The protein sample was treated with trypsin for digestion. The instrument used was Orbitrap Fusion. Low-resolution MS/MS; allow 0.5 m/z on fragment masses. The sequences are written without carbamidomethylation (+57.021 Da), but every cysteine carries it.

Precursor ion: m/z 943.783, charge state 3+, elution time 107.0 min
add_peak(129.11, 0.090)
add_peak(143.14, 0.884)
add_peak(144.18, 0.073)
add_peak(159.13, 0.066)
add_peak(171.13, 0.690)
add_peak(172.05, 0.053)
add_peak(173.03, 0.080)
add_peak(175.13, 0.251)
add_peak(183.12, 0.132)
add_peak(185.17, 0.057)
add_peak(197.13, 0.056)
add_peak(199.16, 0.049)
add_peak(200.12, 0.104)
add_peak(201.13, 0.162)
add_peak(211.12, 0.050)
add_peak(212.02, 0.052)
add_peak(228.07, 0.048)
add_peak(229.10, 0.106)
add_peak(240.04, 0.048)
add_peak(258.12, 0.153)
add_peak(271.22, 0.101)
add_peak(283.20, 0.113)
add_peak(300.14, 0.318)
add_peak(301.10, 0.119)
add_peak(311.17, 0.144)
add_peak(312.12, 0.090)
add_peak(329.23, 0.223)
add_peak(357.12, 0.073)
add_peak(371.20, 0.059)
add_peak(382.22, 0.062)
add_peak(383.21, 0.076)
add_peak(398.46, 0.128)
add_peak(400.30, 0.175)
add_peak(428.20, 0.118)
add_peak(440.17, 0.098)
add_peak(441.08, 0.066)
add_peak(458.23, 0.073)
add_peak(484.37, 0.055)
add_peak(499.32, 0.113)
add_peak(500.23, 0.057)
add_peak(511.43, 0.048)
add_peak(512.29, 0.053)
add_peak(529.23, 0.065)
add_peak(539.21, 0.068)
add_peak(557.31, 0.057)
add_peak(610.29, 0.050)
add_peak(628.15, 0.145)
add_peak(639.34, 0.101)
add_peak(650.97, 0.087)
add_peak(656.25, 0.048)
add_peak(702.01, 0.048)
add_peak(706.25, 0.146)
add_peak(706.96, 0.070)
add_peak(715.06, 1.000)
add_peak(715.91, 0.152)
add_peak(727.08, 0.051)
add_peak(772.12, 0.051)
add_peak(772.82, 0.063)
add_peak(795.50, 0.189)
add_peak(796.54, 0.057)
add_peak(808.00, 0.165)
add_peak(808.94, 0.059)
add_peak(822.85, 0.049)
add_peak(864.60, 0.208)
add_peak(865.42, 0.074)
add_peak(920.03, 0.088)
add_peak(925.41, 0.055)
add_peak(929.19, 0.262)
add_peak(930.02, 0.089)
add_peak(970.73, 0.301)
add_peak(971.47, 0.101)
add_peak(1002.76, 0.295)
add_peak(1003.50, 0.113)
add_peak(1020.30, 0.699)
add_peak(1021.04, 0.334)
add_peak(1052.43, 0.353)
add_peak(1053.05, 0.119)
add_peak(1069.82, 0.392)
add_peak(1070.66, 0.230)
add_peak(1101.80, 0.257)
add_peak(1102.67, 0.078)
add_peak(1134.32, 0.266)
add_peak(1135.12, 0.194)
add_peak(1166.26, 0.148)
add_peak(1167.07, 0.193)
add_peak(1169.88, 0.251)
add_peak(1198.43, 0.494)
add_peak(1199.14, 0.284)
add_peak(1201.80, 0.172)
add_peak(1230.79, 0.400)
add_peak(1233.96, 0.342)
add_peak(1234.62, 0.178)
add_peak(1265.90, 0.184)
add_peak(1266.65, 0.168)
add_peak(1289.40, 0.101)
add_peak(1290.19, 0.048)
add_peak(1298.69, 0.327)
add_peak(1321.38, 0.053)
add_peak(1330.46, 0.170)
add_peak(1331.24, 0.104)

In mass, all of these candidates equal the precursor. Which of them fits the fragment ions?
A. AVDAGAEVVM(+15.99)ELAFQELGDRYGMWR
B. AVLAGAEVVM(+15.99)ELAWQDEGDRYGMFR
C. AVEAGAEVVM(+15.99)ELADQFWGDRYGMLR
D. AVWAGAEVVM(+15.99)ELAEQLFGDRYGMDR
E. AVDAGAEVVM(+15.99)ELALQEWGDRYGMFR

Answer: C, AVEAGAEVVM(+15.99)ELADQFWGDRYGMLR. Ion matches (b and y): 8 for A, 4 for B, 27 for C, 8 for D and 5 for E.

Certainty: firm, 99%
Assigned peaks: 143.14 a2 | 159.13 immonium W | 171.13 b2 | 175.13 y1 | 271.22 y2-NH3 | 300.14 b3 | 371.20 b4 | 398.46 y6 2+ | 428.20 b5 | 458.23 y4-H2O | 484.37 y8 2+ | 499.32 b6 | 610.29 b7-H2O | 628.15 b7 | 639.34 y5 | 650.97 y10 2+ | 715.06 y11 2+ | 795.50 y6 | 796.54 y6 M+1 | 808.00 y13 2+ | 864.60 y14 2+ | 929.19 y15 2+ | 1002.76 y16 2+ | 1052.43 y17 2+ | 1101.80 y18 2+ | 1166.26 y19 2+ | 1201.80 y20 2+ | 1265.90 y22 2+ | 1330.46 y23 2+